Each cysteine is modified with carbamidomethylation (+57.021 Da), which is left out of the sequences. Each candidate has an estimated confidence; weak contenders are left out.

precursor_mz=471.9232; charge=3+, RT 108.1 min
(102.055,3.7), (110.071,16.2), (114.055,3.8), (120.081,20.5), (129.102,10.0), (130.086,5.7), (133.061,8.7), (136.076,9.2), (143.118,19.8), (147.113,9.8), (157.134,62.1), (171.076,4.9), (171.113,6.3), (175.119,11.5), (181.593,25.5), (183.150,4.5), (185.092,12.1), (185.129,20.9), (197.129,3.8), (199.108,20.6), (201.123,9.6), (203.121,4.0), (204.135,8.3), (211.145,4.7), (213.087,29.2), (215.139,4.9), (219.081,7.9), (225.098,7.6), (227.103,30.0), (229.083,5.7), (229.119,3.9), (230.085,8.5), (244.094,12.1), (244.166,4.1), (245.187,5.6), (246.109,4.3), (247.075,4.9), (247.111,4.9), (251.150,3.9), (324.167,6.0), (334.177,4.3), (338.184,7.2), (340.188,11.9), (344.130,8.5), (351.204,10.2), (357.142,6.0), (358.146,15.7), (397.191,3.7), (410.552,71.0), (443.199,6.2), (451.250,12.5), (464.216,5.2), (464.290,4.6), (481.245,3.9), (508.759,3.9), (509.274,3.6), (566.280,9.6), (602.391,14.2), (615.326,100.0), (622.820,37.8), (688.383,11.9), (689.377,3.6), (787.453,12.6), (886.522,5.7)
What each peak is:
147.113: y1 +K
204.135: y2 +G
351.204: y3 +F
464.290: y4 +L
688.383: y6 +SH
787.453: y7 +V
886.522: y8 +V
509.274: y9^2+ +M
615.326: y11^2+ +PD
410.552: y11^3+
185.129: b2 +AL
129.102: y1-H2O
130.086: y1-NH3
334.177: y3-NH3
157.134: a2
324.167: internal VSH
338.184: internal SHL
344.130: internal PDM
443.199: internal PDMV
110.071: immonium H
120.081: immonium F
What it could be:
#1 ALPDMVVSHLFGK [0.99]
Calculated monoisotopic mass: 1412.7486 Da
Precursor error: -0.6 ppm
Intensity explained: 49%
Bond coverage: 9 of 12
Protein: Protein NDRG1 (NDRG1, Q92597)
Location: 186-198
Species: Homo sapiens
Peptide ends: one end was not made by the enzyme
Order taken from the database: A1-L2, P3-D4, S8-H9

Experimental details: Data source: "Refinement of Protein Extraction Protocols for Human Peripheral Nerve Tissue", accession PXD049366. Sample: Homo sapiens. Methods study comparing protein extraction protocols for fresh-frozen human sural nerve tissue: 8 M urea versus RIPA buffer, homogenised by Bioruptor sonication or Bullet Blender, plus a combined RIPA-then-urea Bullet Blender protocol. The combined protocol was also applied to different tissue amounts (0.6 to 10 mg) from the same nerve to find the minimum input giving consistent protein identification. Experimental condition: material: sural nerve tissue, fresh frozen; extract: RIPA buffer then 8 M urea, Bullet Blender; dose: 4700 µg tissue. The protease here was trypsin. Note that the data were acquired on Orbitrap Eclipse with HCD fragmentation.